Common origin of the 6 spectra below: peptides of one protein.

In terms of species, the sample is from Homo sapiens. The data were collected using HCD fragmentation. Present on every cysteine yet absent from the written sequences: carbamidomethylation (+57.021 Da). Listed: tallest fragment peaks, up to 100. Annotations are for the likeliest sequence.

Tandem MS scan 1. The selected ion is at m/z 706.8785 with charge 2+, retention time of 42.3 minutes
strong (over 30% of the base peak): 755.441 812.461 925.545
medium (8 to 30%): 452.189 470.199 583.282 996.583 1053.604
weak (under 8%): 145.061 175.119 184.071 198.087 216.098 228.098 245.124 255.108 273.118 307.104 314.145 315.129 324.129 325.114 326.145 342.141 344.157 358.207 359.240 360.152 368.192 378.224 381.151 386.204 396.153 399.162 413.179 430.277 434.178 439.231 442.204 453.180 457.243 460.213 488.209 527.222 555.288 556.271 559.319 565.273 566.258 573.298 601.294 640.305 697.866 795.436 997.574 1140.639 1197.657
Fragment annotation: b_2 (145.061) | y_1 (175.119) | b_3-H2O (198.087) | b_3 (216.098) | a_4 (245.124) | b_4-H2O (255.108) | b_4 (273.118) | b_5-H2O (342.141) | y_3 (359.240) | b_5 (360.152) | b_6-H2O (399.162) | y_4 (430.277) | a_7 (460.213) | b_7-H2O (470.199) | b_7 (488.209) | y_5 (559.319) | a_8 (573.298) | b_8-H2O (583.282) | b_8 (601.294) | b_9-H2O (640.305) | precursor-H2O++ (697.866) | y_7 (755.441) | y_8-NH3 (795.436) | y_8 (812.461) | y_9 (925.545) | y_10 (996.583) | y_11 (1053.604) | y_12 (1140.639) | y_13 (1197.657)
Suggested sequence: GSAGSGAIGPVEAAIR (confidence 99%)

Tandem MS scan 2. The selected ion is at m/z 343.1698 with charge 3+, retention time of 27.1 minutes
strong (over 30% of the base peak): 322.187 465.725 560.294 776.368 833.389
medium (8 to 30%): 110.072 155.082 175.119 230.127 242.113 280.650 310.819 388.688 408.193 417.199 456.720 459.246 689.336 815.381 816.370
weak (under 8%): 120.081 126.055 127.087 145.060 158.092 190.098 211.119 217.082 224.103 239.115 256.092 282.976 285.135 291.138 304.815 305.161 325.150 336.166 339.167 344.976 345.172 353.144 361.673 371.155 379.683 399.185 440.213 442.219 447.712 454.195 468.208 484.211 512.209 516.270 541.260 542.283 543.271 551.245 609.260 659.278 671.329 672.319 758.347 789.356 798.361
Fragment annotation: Imm-H (110.072) | Imm-F (120.081) | int. PG-CO (127.087) | int. GS (145.060) | int. PG (155.082) | y_1-NH3 (158.092) | y_1 (175.119) | int. TH-CO (211.119) | int. SE (217.082) | int. PGS-H2O (224.103) | y_3++ (230.127) | int. TH (239.115) | int. PGS (242.113) | y_4++ (280.650) | int. HF (285.135) | y_2-NH3 (305.161) | y_8+++ (310.819) | y_2 (322.187) | y_5-H2O++ (336.166) | b_4 (339.167) | y_5++ (345.172) | int. PGSE (371.155) | y_6-H2O++ (379.683) | y_6++ (388.688) | y_7-H2O++ (408.193) | y_7++ (417.199) | a_5 (440.213) | y_3-NH3 (442.219) | y_8-H2O++ (456.720) | y_3 (459.246) | y_8++ (465.725) | b_5 (468.208) | y_4-H2O (542.283) | y_4-NH3 (543.271) | b_6-H2O (551.245) | y_4 (560.294) | int. PGSETH (609.260) | y_5-H2O (671.329) | y_5 (689.336) | y_6 (776.368) | y_7-H2O (815.381) | y_7-NH3 (816.370) | y_7 (833.389)
Suggested sequence: PPGSETHFR (confidence 99%)

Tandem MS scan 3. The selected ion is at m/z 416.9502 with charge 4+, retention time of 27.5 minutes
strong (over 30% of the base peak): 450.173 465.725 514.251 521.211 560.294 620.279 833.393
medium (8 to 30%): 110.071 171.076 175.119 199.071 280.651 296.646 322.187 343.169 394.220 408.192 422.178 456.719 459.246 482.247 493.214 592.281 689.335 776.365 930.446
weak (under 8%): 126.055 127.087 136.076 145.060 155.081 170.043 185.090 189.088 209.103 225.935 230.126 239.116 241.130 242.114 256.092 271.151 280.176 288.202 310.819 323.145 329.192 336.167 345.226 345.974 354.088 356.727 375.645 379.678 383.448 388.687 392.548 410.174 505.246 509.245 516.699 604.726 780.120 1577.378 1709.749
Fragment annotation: Imm-H (110.071) | int. PG-CO (127.087) | int. SG (145.060) | int. PG (155.081) | y_1 (175.119) | a_2 (189.088) | b_2-H2O (199.071) | int. HA (209.103) | y_3++ (230.126) | int. PGS (242.114) | b_3-H2O (256.092) | y_4++ (280.651) | y_8+++ (310.819) | y_2 (322.187) | int. GGHA (323.145) | y_5-H2O++ (336.167) | y_9+++ (343.169) | y_6-H2O++ (379.678) | y_6++ (388.687) | y_7-H2O++ (408.192) | b_5-H2O (450.173) | y_8-H2O++ (456.719) | y_3 (459.246) | y_8++ (465.725) | y_9-H2O++ (505.246) | y_9++ (514.251) | b_6-H2O (521.211) | y_4 (560.294) | b_7-H2O (620.279) | y_5 (689.335) | y_6 (776.365) | y_7 (833.393) | y_8 (930.446)
Suggested sequence: ESGGHAVPPGSETHFR (confidence 99%)

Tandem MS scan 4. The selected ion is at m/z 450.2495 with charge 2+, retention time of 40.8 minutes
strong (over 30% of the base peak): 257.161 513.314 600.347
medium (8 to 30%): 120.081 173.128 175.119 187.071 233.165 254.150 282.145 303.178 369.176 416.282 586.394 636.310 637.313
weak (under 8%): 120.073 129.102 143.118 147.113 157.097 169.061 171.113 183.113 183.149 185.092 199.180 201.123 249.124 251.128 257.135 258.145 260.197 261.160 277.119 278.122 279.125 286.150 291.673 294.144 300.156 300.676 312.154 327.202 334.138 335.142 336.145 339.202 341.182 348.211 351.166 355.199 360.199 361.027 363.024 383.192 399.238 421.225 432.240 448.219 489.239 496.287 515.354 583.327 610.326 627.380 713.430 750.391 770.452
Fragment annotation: int. GL-CO (143.118) | int. SP-CO (157.097) | b_2-H2O (169.061) | int. GL (171.113) | int. LS-CO (173.128) | y_1 (175.119) | int. LS-H2O (183.113) | int. SP (185.092) | b_2 (187.071) | int. LS (201.123) | y_4++ (257.161) | int. GLS (258.145) | b_3-H2O (282.145) | y_2-NH3 (286.150) | y_5-H2O++ (291.673) | b_3 (300.156) | y_5++ (300.676) | y_2 (303.178) | int. PLQ (339.202) | y_6-H2O++ (348.211) | int. GLSP (355.199) | b_4-H2O (369.176) | y_3-NH3 (399.238) | y_4-NH3 (496.287) | y_4 (513.314) | y_5 (600.347) | y_6 (713.430) | y_7 (770.452)
Suggested sequence: EGLSPLQR (confidence 99%)

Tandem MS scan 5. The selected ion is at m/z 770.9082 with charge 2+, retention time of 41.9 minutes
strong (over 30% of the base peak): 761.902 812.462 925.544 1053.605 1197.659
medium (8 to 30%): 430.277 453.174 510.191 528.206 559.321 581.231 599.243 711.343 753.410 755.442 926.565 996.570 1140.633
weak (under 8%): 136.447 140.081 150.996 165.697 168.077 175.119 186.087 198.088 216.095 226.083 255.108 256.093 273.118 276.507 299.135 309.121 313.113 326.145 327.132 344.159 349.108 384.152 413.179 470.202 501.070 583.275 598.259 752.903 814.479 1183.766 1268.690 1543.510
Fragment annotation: b_2-H2O (168.077) | y_1 (175.119) | b_2 (186.087) | b_3-H2O (255.108) | b_3-NH3 (256.093) | b_3 (273.118) | b_4-H2O (326.145) | b_4-NH3 (327.132) | b_4 (344.159) | b_5-NH3 (384.152) | y_4 (430.277) | b_6-H2O (470.202) | b_7-NH3 (528.206) | y_5 (559.321) | b_8-H2O (598.259) | b_8-NH3 (599.243) | b_9-H2O (711.343) | y_7 (755.442) | precursor-H2O++ (761.902) | y_8 (812.462) | y_9 (925.544) | y_10 (996.570) | y_11 (1053.605) | y_12 (1140.633) | y_13 (1197.659) | y_14 (1268.690)
Suggested sequence: QGSAGSGAIGPVEAAIR (confidence 99%)

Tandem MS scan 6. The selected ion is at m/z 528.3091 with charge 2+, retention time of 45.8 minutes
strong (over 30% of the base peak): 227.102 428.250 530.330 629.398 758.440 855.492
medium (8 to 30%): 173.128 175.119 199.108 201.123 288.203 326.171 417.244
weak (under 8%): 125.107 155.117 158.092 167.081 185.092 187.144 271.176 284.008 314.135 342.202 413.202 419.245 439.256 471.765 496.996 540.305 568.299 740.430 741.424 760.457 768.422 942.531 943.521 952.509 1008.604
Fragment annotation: y_1-NH3 (158.092) | int. SP-H2O (167.081) | a_2 (173.128) | y_1 (175.119) | int. SP (185.092) | int. PE-CO (199.108) | b_2 (201.123) | int. PE (227.102) | y_2-NH3 (271.176) | y_2 (288.203) | int. SPE (314.135) | int. PEV (326.171) | int. EVL (342.202) | int. SPEV (413.202) | y_3 (417.244) | y_7-H2O++ (419.245) | y_7++ (428.250) | int. PEVL (439.256) | y_8++ (471.765) | y_4 (530.330) | int. PEVLE (568.299) | y_5 (629.398) | y_6-H2O (740.430) | y_6 (758.440) | y_7 (855.492) | y_8 (942.531)
Suggested sequence: LSPEVLELR (confidence 99%)

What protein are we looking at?
BolA-like protein 1 (BOLA1, Q9Y3E2).

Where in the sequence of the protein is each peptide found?
QGSAGSGAIGPVEAAIR (21-37), GSAGSGAIGPVEAAIR (22-37), LSPEVLELR (44-52), ESGGHAVPPGSETHFR (54-69), PPGSETHFR (61-69), EGLSPLQR (78-85).

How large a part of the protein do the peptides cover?
50 out of 137 residues (36%).